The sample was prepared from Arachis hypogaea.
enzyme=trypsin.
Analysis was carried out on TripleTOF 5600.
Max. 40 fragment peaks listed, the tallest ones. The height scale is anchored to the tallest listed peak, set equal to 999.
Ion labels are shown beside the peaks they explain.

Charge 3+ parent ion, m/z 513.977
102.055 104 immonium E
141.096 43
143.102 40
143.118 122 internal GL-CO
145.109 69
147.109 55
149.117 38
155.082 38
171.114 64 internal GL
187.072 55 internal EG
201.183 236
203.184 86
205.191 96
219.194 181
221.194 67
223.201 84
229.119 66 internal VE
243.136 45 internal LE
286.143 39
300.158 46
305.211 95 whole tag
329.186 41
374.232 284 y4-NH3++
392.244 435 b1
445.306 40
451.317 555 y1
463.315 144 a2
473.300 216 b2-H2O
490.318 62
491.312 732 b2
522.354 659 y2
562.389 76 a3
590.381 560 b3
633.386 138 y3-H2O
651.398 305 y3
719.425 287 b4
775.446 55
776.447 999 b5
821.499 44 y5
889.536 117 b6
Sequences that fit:
- [+304.2054]-SVVEGLEAK[+304.2054] 0.99
Modified residues: an iTRAQ 8-plex tag on the N-terminus and an iTRAQ 8-plex tag on K9
Calculated mass: 1538.9129 Da
Intensity explained: 82%